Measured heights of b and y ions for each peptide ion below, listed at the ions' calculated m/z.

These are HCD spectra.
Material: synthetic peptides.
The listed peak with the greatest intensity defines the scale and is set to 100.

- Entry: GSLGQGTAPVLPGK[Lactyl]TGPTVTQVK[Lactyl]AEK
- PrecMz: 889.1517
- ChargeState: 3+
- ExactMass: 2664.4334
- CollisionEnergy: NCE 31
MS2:
145.061|2 "b2"
147.113|31 "y1"
258.145|6 "b3"
276.155|10 "y2"
315.166|6 "b4"
347.193|18 "y3"
443.225|9 "b5"
500.246|8 "b6"
538.303|1 "y9^2+"
547.309|11 "y4"
586.830|7 "y10^2+"
601.294|12 "b7"
646.377|2 "y5"
665.864|2 "y12^2+"
672.331|11 "b8"
747.402|3 "b16^2+"
774.436|7 "y6"
794.433|2 "y14^2+"
842.959|45 "y15^2+"
846.452|100 "b18^2+"
868.452|1 "b10"
875.483|25 "y7"
899.501|9 "y16^2+"
946.510|3 "b20^2+"
974.552|10 "y8"
981.536|25 "b11"
1075.599|4 "y9"
1078.589|1 "b12"
1172.652|18 "y10"
1229.674|20 "y11"
1330.721|9 "y12"
1335.727|1 "b14"
1587.859|3 "y14"
1684.912|1 "y15"

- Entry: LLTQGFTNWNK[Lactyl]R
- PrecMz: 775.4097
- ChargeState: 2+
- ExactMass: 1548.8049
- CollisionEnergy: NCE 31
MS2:
175.119|23 "y1"
227.175|51 "b2"
328.223|13 "b3"
375.235|11 "y2"
445.728|2 "y6^2+"
456.282|3 "b4"
489.278|26 "y3"
513.303|3 "b5"
519.262|1 "y7^2+"
611.802|2 "y9^2+"
660.372|1 "b6"
662.326|3 "y10^2+"
675.357|27 "y4"
718.868|1 "y11^2+"
761.419|1 "b7"
789.400|32 "y5"
890.448|52 "y6"
1037.516|29 "y7"
1094.538|100 "y8"
1222.596|22 "y9"
1323.644|33 "y10"
1375.700|1 "b11"
1436.728|1 "y11"

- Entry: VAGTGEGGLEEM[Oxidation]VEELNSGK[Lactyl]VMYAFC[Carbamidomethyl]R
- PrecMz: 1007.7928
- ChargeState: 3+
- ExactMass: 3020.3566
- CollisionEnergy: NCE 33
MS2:
171.113|14 "b2"
175.119|100 "y1"
228.134|36 "b3"
329.182|13 "b4"

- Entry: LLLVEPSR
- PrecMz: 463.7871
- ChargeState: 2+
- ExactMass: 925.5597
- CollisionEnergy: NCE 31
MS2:
175.119|47 "y1"
227.175|76 "b2"
244.627|2 "y4^2+"
262.151|1 "y2"
340.259|14 "b3"
350.703|2 "y6^2+"
359.204|31 "y3"
407.245|3 "y7^2+"
439.328|1 "b4"
488.246|45 "y4"
587.315|64 "y5"
700.399|100 "y6"
813.483|12 "y7"

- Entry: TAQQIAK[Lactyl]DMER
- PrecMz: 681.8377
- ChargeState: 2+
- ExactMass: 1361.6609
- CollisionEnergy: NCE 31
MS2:
173.092|27 "b2"
175.119|18 "y1"
301.151|16 "b3"
304.162|7 "y2"
375.676|1 "y5^2+"
411.195|9 "y6^2+"
429.209|25 "b4"
435.202|22 "y3"
467.737|4 "y7^2+"
531.766|1 "y8^2+"
542.293|7 "b5"
550.229|26 "y4"
595.795|1 "y9^2+"
613.330|1 "b6"
631.314|1 "y10^2+"
750.345|27 "y5"
821.382|100 "y6"
928.473|1 "b8"
934.466|56 "y7"
1059.514|1 "b9"
1062.525|46 "y8"
1190.583|8 "y9"
1261.620|1 "y10"

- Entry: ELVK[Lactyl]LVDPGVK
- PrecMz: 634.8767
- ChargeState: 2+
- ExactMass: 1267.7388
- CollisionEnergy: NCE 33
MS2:
147.113|6 "y1"
243.134|19 "b2"
246.181|3 "y2"
258.145|1 "y5^2+"
303.203|2 "y3"
342.202|5 "b3"
400.255|100 "y4"
464.279|4 "y8^2+"
513.813|2 "y9^2+"
515.282|9 "y5"
542.318|4 "b4"
614.351|15 "y6"
655.403|2 "b5"
727.435|30 "y7"
754.471|1 "b6"
927.551|24 "y8"
1026.619|9 "y9"

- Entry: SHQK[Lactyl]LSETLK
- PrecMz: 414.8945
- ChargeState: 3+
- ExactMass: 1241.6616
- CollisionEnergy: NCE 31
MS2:
147.113|39 "y1"
225.098|48 "b2"
260.197|10 "y2"
277.140|29 "b4^2+"
333.682|6 "b5^2+"
345.705|1 "y6^2+"
353.157|32 "b3"
361.245|27 "y3"
377.198|7 "b6^2+"
445.763|1 "y7^2+"
490.287|10 "y4"
492.243|2 "b8^2+"
548.785|1 "b9^2+"
553.273|81 "b4"
577.319|100 "y5"
578.322|28 "y9^2+"
666.357|10 "b5"
690.403|11 "y6"
753.389|1 "b6"
983.479|1 "b8"

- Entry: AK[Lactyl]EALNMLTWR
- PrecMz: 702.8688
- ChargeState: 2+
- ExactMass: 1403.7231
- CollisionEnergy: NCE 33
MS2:
175.119|31 "y1"
272.160|42 "b2"
361.198|11 "y2"
401.203|26 "b3"
462.246|17 "y3"
472.240|7 "b4"
472.250|7 "b8^2+"
575.330|13 "y4"
706.370|14 "y5"
820.413|31 "y6"
933.497|34 "y7"
1004.535|52 "y8"
1133.577|100 "y9"

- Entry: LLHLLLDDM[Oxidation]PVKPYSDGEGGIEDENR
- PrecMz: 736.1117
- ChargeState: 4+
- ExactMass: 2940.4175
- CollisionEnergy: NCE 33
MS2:
175.119|9 "y1"
227.175|8 "b2"
289.162|15 "y2"
364.234|27 "b3"
388.183|5 "y6^2+"
418.204|18 "y3"
467.274|1 "b8^2+"
477.318|19 "b4"
533.231|35 "y4"
540.792|2 "b9^2+"
590.402|17 "b5"
662.274|100 "y5"
703.487|10 "b6"
775.358|12 "y6"
818.513|7 "b7"
832.380|12 "y7"
832.958|1 "b14^2+"
833.371|6 "y15^2+"
889.401|29 "y8"
933.540|17 "b8"
933.987|2 "b16^2+"
962.498|20 "b17^2+"
1018.444|1 "y9"
1027.019|1 "b18^2+"
1080.576|15 "b9"
1084.041|4 "b20^2+"
1276.697|8 "b11"
1404.792|3 "b12"
1537.640|2 "y14"

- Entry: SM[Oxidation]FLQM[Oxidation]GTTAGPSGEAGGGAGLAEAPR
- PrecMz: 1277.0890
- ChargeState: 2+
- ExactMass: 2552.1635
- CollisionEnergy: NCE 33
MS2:
175.119|13 "y1"
235.075|42 "b2"
272.172|31 "y2"
343.209|40 "y3"
382.143|42 "b3"
472.251|9 "y4"
495.227|14 "b4"
543.289|23 "y5"
623.286|7 "b5"
713.394|20 "y7"
784.431|7 "y8"
841.453|9 "y9"
898.474|17 "y10"
955.496|40 "y11"
1026.533|36 "y12"
1155.575|8 "y13"
1212.597|18 "y14"
1396.682|48 "y16"
1453.703|100 "y17"
1524.740|31 "y18"
1625.788|31 "y19"
1726.835|7 "y20"
1783.857|20 "y21"

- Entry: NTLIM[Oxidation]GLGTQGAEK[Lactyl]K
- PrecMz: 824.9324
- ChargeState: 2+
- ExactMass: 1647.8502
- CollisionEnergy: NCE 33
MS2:
147.113|6 "y1"
216.098|1 "b2"
329.182|2 "b3"
347.229|6 "y2"
476.271|1 "y3"
502.275|5 "y9^2+"
604.330|1 "y5"
816.428|1 "b8"
917.476|2 "b9"
1003.542|100 "y9"
1045.535|2 "b10"
1060.563|3 "y10"

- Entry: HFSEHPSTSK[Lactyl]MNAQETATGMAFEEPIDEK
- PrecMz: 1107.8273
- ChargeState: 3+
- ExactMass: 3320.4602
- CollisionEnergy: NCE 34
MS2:
147.113|9 "y1"
276.155|26 "y2"
285.135|29 "b2"
391.182|22 "y3"
501.209|13 "b4"
504.266|9 "y4"
601.319|100 "y5"
605.778|9 "b10^2+"
638.268|56 "b5"
671.298|6 "b11^2+"
728.320|34 "b12^2+"
730.362|12 "y6"
763.838|28 "b13^2+"
859.404|8 "y7"
892.389|17 "b15^2+"
933.925|11 "y17^2+"
1006.473|33 "y8"
1010.433|9 "b9"
1057.466|9 "b19^2+"
1077.510|30 "y9"
1208.550|8 "y10"
1210.549|9 "b10"
1265.572|26 "y11"
1341.589|17 "b11"
1342.607|7 "y24^2+"
1366.620|23 "y12"
1437.657|10 "y13"
1455.632|13 "b12"
1538.704|18 "y14"